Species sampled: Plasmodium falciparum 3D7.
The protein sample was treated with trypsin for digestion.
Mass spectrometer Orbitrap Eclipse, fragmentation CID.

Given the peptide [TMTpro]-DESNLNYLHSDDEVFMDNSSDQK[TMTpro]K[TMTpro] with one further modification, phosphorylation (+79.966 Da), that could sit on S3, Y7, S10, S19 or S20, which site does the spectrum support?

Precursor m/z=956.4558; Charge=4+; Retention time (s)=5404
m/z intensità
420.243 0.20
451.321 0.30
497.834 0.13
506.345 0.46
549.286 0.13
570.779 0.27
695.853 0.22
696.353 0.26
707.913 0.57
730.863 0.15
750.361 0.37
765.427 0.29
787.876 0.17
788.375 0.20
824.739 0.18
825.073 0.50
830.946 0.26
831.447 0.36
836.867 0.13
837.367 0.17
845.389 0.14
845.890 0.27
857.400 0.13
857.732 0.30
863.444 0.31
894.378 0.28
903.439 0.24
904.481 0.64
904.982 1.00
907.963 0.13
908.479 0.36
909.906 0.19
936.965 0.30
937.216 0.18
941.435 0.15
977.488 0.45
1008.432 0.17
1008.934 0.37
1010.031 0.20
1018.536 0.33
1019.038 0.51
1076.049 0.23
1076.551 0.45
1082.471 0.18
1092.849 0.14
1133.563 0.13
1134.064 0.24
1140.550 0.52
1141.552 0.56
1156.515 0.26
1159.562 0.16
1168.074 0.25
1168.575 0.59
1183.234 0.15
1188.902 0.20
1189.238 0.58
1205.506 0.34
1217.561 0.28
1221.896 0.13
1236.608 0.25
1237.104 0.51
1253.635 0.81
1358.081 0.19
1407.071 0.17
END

A modification at S10 accounts for b(9)(2+) at 695.853, b(7) at 1140.550 and b(8) at 1253.635, whereas one at Y7 does not. With the modification on S10 there is a fit to b(6) at 977.488, b(7) at 1140.550 and b(8) at 1253.635; with it on S3 there is not. Judged by y(7)(2+) at 707.913, y(10)(2+) at 904.481 and y(12)(2+) at 1018.536, the fit is to S10 and not to S19. The modification is located at S10, i.e. [TMTpro]-DESNLNYLHS[Phospho]DDEVFMDNSSDQK[TMTpro]K[TMTpro].

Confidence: firm, 99%
Annotated peaks:
420.24: b(1)
451.32: y(1)
497.83: y(3)-17(2+)
506.35: y(3)(2+)
549.29: b(2)
695.85: b(9)(2+)
696.35: b(9)(2+) M+1
707.91: y(7)(2+)
750.36: b(4)
765.43: y(8)(2+)
787.88: b(11)-98(2+)
788.38: b(11)-98(2+) M+1
830.95: y(9)(2+)
831.45: y(9)(2+) M+1
836.87: b(11)(2+)
837.37: b(11)(2+) M+1
845.39: b(12)-98(2+)
845.89: b(12)-98(2+) M+1
857.40: y(16)(3+)
857.73: y(16)(3+) M+1
863.44: b(5)
894.38: b(12)(2+)
904.48: y(10)(2+)
904.98: y(10)(2+) M+1
909.91: b(13)-98(2+)
977.49: b(6)
1008.43: b(14)(2+)
1008.93: b(14)(2+) M+1
1010.03: y(12)-17(2+)
1018.54: y(12)(2+)
1019.04: y(12)(2+) M+1
1076.05: y(13)(2+)
1076.55: y(13)(2+) M+1
1133.56: y(14)(2+)
1134.06: y(14)(2+) M+1
1140.55: b(7)
1141.55: b(7) M+1
1168.07: y(15)-98(2+)
1168.58: y(15)-98(2+) M+1
1236.61: b(8)-17
1253.64: b(8)